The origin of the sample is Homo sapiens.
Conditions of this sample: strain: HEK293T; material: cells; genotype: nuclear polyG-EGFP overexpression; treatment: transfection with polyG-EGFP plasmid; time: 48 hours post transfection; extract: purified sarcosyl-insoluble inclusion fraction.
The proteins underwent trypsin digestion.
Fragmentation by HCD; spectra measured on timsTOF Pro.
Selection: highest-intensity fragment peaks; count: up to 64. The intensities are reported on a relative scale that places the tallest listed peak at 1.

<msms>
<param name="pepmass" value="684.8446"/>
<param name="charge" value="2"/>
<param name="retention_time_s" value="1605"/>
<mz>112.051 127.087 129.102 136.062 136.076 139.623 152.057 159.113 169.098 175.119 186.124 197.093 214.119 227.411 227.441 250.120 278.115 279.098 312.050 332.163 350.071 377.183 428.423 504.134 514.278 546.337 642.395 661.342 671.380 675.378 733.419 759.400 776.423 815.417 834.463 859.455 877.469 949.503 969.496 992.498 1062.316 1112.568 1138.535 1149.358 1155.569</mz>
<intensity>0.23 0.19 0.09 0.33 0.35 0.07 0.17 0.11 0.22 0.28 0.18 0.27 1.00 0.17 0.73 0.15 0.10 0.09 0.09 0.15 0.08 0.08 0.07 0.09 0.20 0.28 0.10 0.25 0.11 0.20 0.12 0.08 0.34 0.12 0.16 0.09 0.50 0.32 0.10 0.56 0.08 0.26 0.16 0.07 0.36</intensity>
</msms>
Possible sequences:
- VNYDTTESK(carb)LR - 90%
Mods: carbamylation on K9 | Formula: C57H93N17O22 | Monoisotopic mass: 1367.6681 Da | Mass error: +4.8 ppm | Matched intensity: 52% | Bond coverage: 7 of 10 | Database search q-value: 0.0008 | Source protein: U1 small nuclear ribonucleoprotein 70 kDa (SNRNP70, P08621) | Protein positions: 110-120 | Protein's organism: Homo sapiens | Neutral mass: 1367.675 Da
What each peak is: immonium Y 136.08 | y1 175.12 | a2 186.12 | b2-NH3 197.09 | b2 214.12 | internal NY-CO 250.12 | internal NY 278.12 | internal YD 279.10 | b3 377.18 | y4 546.34 | y5 675.38 | y6-NH3 759.40 | y6 776.42 | y7-H2O 859.46 | y7 877.47 | y8 992.50 | y9-NH3 1138.54 | y9 1155.57